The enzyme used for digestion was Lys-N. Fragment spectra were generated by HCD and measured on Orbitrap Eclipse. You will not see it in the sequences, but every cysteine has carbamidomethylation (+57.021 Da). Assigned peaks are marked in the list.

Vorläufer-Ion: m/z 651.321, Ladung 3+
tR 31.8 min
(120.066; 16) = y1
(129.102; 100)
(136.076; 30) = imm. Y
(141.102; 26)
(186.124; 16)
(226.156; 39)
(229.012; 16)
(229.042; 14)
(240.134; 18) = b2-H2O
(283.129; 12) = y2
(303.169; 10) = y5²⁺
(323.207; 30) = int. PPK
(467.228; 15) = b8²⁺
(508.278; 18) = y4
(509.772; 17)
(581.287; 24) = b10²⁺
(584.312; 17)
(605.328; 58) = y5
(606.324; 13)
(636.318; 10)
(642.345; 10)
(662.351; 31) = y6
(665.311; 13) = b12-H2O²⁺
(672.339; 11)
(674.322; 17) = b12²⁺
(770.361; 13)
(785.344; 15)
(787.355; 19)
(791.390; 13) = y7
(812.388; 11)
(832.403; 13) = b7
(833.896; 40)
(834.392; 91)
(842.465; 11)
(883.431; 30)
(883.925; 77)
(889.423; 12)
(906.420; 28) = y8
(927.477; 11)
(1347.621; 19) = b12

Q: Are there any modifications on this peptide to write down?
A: The answer is no.

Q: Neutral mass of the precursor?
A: From (m/z − 1.00728) × 3 we get 1950.941 Da.

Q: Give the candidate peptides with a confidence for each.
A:
1. KETKSEETLDEGPPKYT | 0.99

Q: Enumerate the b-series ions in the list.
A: b7, b8, b10 and b12.

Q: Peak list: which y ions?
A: y1, y2, y4, y5, y6, y7 and y8.

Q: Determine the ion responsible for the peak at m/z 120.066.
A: m/z 120.066, ion y1, the last residue (T), charge 1+.